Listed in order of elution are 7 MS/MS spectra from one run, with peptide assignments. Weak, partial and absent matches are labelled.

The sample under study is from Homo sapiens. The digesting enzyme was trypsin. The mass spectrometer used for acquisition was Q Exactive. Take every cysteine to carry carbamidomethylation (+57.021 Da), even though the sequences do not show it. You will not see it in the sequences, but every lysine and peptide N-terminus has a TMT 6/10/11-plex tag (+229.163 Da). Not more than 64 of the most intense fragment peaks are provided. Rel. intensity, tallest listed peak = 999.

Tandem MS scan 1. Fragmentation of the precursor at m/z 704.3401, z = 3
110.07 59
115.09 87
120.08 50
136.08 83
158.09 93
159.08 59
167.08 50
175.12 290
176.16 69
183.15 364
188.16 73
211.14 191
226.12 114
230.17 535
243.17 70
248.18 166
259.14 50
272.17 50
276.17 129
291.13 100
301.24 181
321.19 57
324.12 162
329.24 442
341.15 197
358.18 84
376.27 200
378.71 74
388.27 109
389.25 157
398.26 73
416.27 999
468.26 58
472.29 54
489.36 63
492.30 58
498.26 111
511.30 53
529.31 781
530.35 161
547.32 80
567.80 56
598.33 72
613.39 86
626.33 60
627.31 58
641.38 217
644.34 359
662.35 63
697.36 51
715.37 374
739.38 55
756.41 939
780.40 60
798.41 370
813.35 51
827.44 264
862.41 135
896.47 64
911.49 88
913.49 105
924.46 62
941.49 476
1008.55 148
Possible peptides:
#1 VSPQDANPLM[Oxidation]AN[Deamidated]GT[Phospho]LTR: very likely
Ion assignments:
110.07 59 n/a
115.09 87 n/a
120.08 50 n/a
136.08 83 n/a
158.09 93 y1-NH3
159.08 59 n/a
167.08 50 n/a
175.12 290 y1
176.16 69 n/a
183.15 364 int(PL-CO)
188.16 73 n/a
211.14 191 int(PL)
226.12 114 int(PQ)
230.17 535 whole tag
243.17 70 n/a
248.18 166 n/a
259.14 50 y2-NH3
272.17 50 n/a
276.17 129 y2
291.13 100 n/a
301.24 181 a1
321.19 57 n/a
324.12 162 n/a
329.24 442 b1
341.15 197 int(PQD)
358.18 84 int(PLM[Oxidation])
376.27 200 n/a
378.71 74 n/a
388.27 109 a2
389.25 157 y3
398.26 73 b2-H2O
416.27 999 b2
468.26 58 n/a
472.29 54 y4-H3PO4
489.36 63 n/a
492.30 58 n/a
498.26 111 n/a
511.30 53 n/a
529.31 781 y5-H3PO4
530.35 161 n/a
547.32 80 n/a
567.80 56 n/a
598.33 72 n/a
613.39 86 a4
626.33 60 n/a
627.31 58 n/a
641.38 217 b4
644.34 359 y6-H3PO4
662.35 63 n/a
697.36 51 n/a
715.37 374 y7-H3PO4
739.38 55 b5-NH3
756.41 939 b5
780.40 60 n/a
798.41 370 n/a
813.35 51 y7
827.44 264 b6
862.41 135 y8-H3PO4
896.47 64 n/a
911.49 88 n/a
913.49 105 a7
924.46 62 b7-NH3
941.49 476 b7
1008.55 148 n/a

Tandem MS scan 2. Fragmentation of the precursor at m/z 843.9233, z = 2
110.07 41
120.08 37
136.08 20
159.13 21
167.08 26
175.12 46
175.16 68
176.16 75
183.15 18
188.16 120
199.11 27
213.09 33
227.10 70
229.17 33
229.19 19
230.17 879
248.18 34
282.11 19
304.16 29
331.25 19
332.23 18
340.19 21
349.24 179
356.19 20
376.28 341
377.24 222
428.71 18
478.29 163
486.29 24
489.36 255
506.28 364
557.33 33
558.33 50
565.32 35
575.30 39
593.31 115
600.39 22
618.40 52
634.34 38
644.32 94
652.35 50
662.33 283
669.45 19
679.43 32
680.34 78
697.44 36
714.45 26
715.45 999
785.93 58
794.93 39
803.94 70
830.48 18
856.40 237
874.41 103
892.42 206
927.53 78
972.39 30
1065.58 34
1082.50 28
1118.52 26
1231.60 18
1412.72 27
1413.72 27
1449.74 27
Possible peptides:
#1 FESS[Phospho]PDPELK: near certain
Ion assignments:
110.07 41 n/a
120.08 37 imm F
136.08 20 n/a
159.13 21 n/a
167.08 26 n/a
175.12 46 n/a
175.16 68 n/a
176.16 75 n/a
183.15 18 n/a
188.16 120 n/a
199.11 27 int(PE-CO)
213.09 33 int(PD)
227.10 70 int(PE)
229.17 33 n/a
229.19 19 n/a
230.17 879 whole tag
248.18 34 n/a
282.11 19 n/a
304.16 29 n/a
331.25 19 n/a
332.23 18 n/a
340.19 21 int(PEL)
349.24 179 a1
356.19 20 n/a
376.28 341 y1
377.24 222 b1
428.71 18 n/a
478.29 163 a2
486.29 24 n/a
489.36 255 y2
506.28 364 b2
557.33 33 n/a
558.33 50 n/a
565.32 35 a3
575.30 39 b3-H2O
593.31 115 b3
600.39 22 y3-H2O
618.40 52 y3
634.34 38 n/a
644.32 94 n/a
652.35 50 n/a
662.33 283 b4-H3PO4
669.45 19 n/a
679.43 32 n/a
680.34 78 n/a
697.44 36 y4-H2O
714.45 26 n/a
715.45 999 y4
785.93 58 n/a
794.93 39 precursor-H3PO4++
803.94 70 n/a
830.48 18 y5
856.40 237 n/a
874.41 103 b6-H3PO4
892.42 206 n/a
927.53 78 y6
972.39 30 b6
1065.58 34 n/a
1082.50 28 n/a
1118.52 26 n/a
1231.60 18 n/a
1412.72 27 n/a
1413.72 27 n/a
1449.74 27 n/a

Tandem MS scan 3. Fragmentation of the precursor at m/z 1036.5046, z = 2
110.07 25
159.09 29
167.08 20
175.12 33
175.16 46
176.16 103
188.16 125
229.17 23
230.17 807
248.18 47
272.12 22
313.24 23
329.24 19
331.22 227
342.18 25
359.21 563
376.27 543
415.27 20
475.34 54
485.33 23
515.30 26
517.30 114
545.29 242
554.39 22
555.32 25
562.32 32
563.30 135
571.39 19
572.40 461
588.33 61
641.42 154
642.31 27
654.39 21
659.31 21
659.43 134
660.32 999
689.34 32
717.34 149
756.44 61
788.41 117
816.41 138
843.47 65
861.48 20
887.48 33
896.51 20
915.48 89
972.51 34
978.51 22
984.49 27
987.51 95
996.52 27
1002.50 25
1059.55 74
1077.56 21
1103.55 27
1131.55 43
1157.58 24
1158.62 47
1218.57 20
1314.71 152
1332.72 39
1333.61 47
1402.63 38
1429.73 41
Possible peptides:
#1 EWN[Deamidated]GVVS[Phospho]ESDSPVK: very likely
Ion assignments:
110.07 25 n/a
159.09 29 imm W
167.08 20 n/a
175.12 33 n/a
175.16 46 n/a
176.16 103 n/a
188.16 125 n/a
229.17 23 n/a
230.17 807 whole tag
248.18 47 n/a
272.12 22 int(N[Deamidated]GV)
313.24 23 n/a
329.24 19 n/a
331.22 227 a1
342.18 25 n/a
359.21 563 b1
376.27 543 y1
415.27 20 n/a
475.34 54 y2
485.33 23 n/a
515.30 26 n/a
517.30 114 a2
545.29 242 b2
554.39 22 y3-H2O
555.32 25 n/a
562.32 32 n/a
563.30 135 n/a
571.39 19 n/a
572.40 461 y3
588.33 61 n/a
641.42 154 y4-H2O
642.31 27 b3-H2O
654.39 21 n/a
659.31 21 n/a
659.43 134 y4
660.32 999 b3
689.34 32 a4
717.34 149 b4
756.44 61 y5-H2O
788.41 117 a5
816.41 138 b5
843.47 65 y6-H2O
861.48 20 y6
887.48 33 a6
896.51 20 n/a
915.48 89 b6
972.51 34 y7-H2O
978.51 22 n/a
984.49 27 b7-H3PO4
987.51 95 precursor-H3PO4++
996.52 27 n/a
1002.50 25 n/a
1059.55 74 y8-H3PO4
1077.56 21 n/a
1103.55 27 n/a
1131.55 43 n/a
1157.58 24 n/a
1158.62 47 y9-H3PO4
1218.57 20 n/a
1314.71 152 y11-H3PO4
1332.72 39 n/a
1333.61 47 n/a
1402.63 38 b11-H3PO4
1429.73 41 y12-H3PO4

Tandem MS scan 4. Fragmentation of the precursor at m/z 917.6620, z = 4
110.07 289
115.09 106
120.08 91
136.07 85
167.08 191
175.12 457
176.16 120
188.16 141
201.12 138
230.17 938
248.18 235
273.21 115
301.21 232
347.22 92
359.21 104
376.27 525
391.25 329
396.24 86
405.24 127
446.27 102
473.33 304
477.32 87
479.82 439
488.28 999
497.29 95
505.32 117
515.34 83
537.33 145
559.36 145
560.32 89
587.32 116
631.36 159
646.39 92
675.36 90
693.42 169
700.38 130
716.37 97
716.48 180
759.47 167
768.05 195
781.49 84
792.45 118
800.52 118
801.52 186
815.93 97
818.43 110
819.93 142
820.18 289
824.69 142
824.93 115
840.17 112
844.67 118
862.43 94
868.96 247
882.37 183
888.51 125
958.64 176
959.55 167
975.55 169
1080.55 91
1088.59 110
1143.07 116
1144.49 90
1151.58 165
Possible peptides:
#1 APRPSAPS[Phospho]PPPRS[Phospho]RSGS[Phospho]ES[Phospho]EEAELSLSLAR: long shot
#2 APRPSAPS[Phospho]PPPRS[Phospho]RS[Phospho]GSES[Phospho]EEAELSLSLAR: long shot
#3 APRPSAPS[Phospho]PPPRSRS[Phospho]GS[Phospho]ES[Phospho]EEAELSLSLAR: long shot
#4 APRPSAPS[Phospho]PPPRS[Phospho]RS[Phospho]GS[Phospho]ESEEAELSLSLAR: long shot
Ion assignments (first sequence):
110.07 289 n/a
115.09 106 n/a
120.08 91 n/a
136.07 85 n/a
167.08 191 n/a
175.12 457 y1
176.16 120 n/a
188.16 141 n/a
201.12 138 n/a
230.17 938 whole tag
248.18 235 n/a
273.21 115 a1
301.21 232 b1
347.22 92 n/a
359.21 104 n/a
376.27 525 n/a
391.25 329 n/a
396.24 86 b6-H2O++
405.24 127 b6++
446.27 102 y4
473.33 304 n/a
477.32 87 n/a
479.82 439 n/a
488.28 999 b8-H3PO4++
497.29 95 n/a
505.32 117 n/a
515.34 83 n/a
537.33 145 b3-NH3
559.36 145 y5
560.32 89 n/a
587.32 116 n/a
631.36 159 n/a
646.39 92 y6
675.36 90 n/a
693.42 169 n/a
700.38 130 n/a
716.37 97 n/a
716.48 180 n/a
759.47 167 y7
768.05 195 n/a
781.49 84 n/a
792.45 118 b6-NH3
800.52 118 n/a
801.52 186 n/a
815.93 97 n/a
818.43 110 n/a
819.93 142 n/a
820.18 289 n/a
824.69 142 n/a
824.93 115 n/a
840.17 112 n/a
844.67 118 n/a
862.43 94 n/a
868.96 247 n/a
882.37 183 n/a
888.51 125 y8
958.64 176 n/a
959.55 167 y9
975.55 169 b8-H3PO4
1080.55 91 n/a
1088.59 110 y10
1143.07 116 n/a
1144.49 90 n/a
1151.58 165 n/a

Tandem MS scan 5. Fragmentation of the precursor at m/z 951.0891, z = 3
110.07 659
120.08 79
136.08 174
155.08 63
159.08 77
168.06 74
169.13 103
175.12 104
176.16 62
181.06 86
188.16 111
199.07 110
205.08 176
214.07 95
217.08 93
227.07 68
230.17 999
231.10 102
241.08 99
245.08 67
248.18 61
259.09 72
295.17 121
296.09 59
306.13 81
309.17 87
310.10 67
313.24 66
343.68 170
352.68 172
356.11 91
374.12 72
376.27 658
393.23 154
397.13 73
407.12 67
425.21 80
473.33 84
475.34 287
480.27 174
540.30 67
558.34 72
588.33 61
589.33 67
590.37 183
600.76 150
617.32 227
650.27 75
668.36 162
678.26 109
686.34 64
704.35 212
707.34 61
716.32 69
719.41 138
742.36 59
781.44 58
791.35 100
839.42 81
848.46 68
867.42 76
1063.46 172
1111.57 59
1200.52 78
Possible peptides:
#1 YSHSYLSDSDT[Phospho]EAKLT[Phospho]ETN[Deamidated]A: long shot
#2 YSHSYLS[Phospho]DS[Phospho]DTEAKLTETNA via the M+1 peak: long shot
#3 YSHSYLS[Phospho]DSDTEAKLTET[Phospho]NA via the M+1 peak: long shot
Ion assignments (first sequence):
110.07 659 imm H
120.08 79 n/a
136.08 174 imm Y
155.08 63 n/a
159.08 77 n/a
168.06 74 n/a
169.13 103 n/a
175.12 104 n/a
176.16 62 n/a
181.06 86 n/a
188.16 111 n/a
199.07 110 n/a
205.08 176 y2
214.07 95 n/a
217.08 93 n/a
227.07 68 n/a
230.17 999 whole tag
231.10 102 n/a
241.08 99 n/a
245.08 67 n/a
248.18 61 n/a
259.09 72 n/a
295.17 121 n/a
296.09 59 n/a
306.13 81 y3
309.17 87 b3++
310.10 67 n/a
313.24 66 n/a
343.68 170 b4-H2O++
352.68 172 b4++
356.11 91 n/a
374.12 72 n/a
376.27 658 n/a
393.23 154 b1
397.13 73 n/a
407.12 67 n/a
425.21 80 b5-H2O++
473.33 84 n/a
475.34 287 n/a
480.27 174 b2
540.30 67 n/a
558.34 72 int(EAK)
588.33 61 n/a
589.33 67 a3
590.37 183 n/a
600.76 150 n/a
617.32 227 b3
650.27 75 n/a
668.36 162 n/a
678.26 109 n/a
686.34 64 b4-H2O
704.35 212 b4
707.34 61 n/a
716.32 69 n/a
719.41 138 n/a
742.36 59 n/a
781.44 58 n/a
791.35 100 n/a
839.42 81 a5
848.46 68 n/a
867.42 76 b5
1063.46 172 n/a
1111.57 59 n/a
1200.52 78 b16-NH3++

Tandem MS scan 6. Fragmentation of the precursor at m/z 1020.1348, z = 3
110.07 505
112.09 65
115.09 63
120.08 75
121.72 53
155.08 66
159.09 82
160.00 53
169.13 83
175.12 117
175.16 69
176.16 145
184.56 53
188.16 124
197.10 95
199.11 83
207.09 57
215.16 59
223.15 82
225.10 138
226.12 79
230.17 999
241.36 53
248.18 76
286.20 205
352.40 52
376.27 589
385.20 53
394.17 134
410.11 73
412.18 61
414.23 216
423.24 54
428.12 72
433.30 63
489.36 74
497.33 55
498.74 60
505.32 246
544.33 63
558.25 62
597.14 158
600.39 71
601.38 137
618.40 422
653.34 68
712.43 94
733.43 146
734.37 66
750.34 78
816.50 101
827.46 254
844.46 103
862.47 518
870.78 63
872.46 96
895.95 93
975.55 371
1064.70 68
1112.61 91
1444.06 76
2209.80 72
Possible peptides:
#1 SLRGS[Phospho]DALS[Phospho]ETS[Phospho]SVSHIEDLEK: long shot
#2 SLRGS[Phospho]DALS[Phospho]ETSSVS[Phospho]HIEDLEK: long shot
#3 SLRGS[Phospho]DALSETS[Phospho]SVS[Phospho]HIEDLEK: long shot
#4 SLRGS[Phospho]DALSETSS[Phospho]VS[Phospho]HIEDLEK: long shot
Ion assignments (first sequence):
110.07 505 imm H
112.09 65 imm R-NH3
115.09 63 n/a
120.08 75 n/a
121.72 53 n/a
155.08 66 n/a
159.09 82 n/a
160.00 53 n/a
169.13 83 n/a
175.12 117 n/a
175.16 69 n/a
176.16 145 n/a
184.56 53 n/a
188.16 124 n/a
197.10 95 int(SH-CO)
199.11 83 n/a
207.09 57 int(SH-H2O)
215.16 59 n/a
223.15 82 n/a
225.10 138 int(SH)
226.12 79 n/a
230.17 999 whole tag
241.36 53 n/a
248.18 76 n/a
286.20 205 n/a
352.40 52 n/a
376.27 589 y1
385.20 53 n/a
394.17 134 n/a
410.11 73 n/a
412.18 61 n/a
414.23 216 b6-H3PO4++
423.24 54 n/a
428.12 72 n/a
433.30 63 n/a
489.36 74 n/a
497.33 55 n/a
498.74 60 b7++
505.32 246 y2
544.33 63 n/a
558.25 62 n/a
597.14 158 n/a
600.39 71 y3-H2O
601.38 137 n/a
618.40 422 y3
653.34 68 n/a
712.43 94 b5-H3PO4
733.43 146 y4
734.37 66 n/a
750.34 78 n/a
816.50 101 n/a
827.46 254 b6-H3PO4
844.46 103 y5-H2O
862.47 518 y5
870.78 63 n/a
872.46 96 n/a
895.95 93 n/a
975.55 371 y6
1064.70 68 n/a
1112.61 91 y7
1444.06 76 n/a
2209.80 72 n/a

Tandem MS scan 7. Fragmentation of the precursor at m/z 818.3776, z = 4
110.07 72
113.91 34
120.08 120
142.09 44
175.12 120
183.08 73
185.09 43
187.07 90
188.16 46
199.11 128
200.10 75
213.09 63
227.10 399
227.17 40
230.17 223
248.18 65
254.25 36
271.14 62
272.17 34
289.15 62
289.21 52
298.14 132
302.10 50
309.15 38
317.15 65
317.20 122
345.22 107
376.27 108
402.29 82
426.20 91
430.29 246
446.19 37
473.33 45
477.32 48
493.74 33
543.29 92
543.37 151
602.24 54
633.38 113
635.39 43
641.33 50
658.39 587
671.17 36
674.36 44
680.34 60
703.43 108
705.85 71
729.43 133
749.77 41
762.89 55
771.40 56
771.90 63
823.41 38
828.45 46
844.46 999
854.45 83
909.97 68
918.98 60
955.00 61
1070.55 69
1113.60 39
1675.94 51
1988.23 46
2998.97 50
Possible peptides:
#1 SILDADPEAQALLEIS[Phospho]GHS[Phospho]RHS[Phospho]EGLR: likely
Ion assignments:
110.07 72 imm H
113.91 34 n/a
120.08 120 n/a
142.09 44 n/a
175.12 120 y1
183.08 73 n/a
185.09 43 int(DP-CO)
187.07 90 int(DA)
188.16 46 n/a
199.11 128 int(PE-CO)
200.10 75 int(AQ)
213.09 63 int(DP)
227.10 399 int(PE)
227.17 40 int(IL)
230.17 223 whole tag
248.18 65 n/a
254.25 36 n/a
271.14 62 int(AQA)
272.17 34 n/a
289.15 62 n/a
289.21 52 a1
298.14 132 int(PEA)
302.10 50 int(DAD)
309.15 38 n/a
317.15 65 n/a
317.20 122 b1
345.22 107 y3
376.27 108 n/a
402.29 82 a2
426.20 91 int(PEAQ)
430.29 246 b2
446.19 37 n/a
473.33 45 n/a
477.32 48 n/a
493.74 33 n/a
543.29 92 y5-H3PO4
543.37 151 b3
602.24 54 n/a
633.38 113 n/a
635.39 43 n/a
641.33 50 n/a
658.39 587 b4
671.17 36 n/a
674.36 44 n/a
680.34 60 y6-H3PO4
703.43 108 n/a
705.85 71 n/a
729.43 133 b5
749.77 41 n/a
762.89 55 n/a
771.40 56 n/a
771.90 63 n/a
823.41 38 n/a
828.45 46 n/a
844.46 999 b6
854.45 83 n/a
909.97 68 n/a
918.98 60 n/a
955.00 61 n/a
1070.55 69 b8
1113.60 39 n/a
1675.94 51 n/a
1988.23 46 n/a
2998.97 50 n/a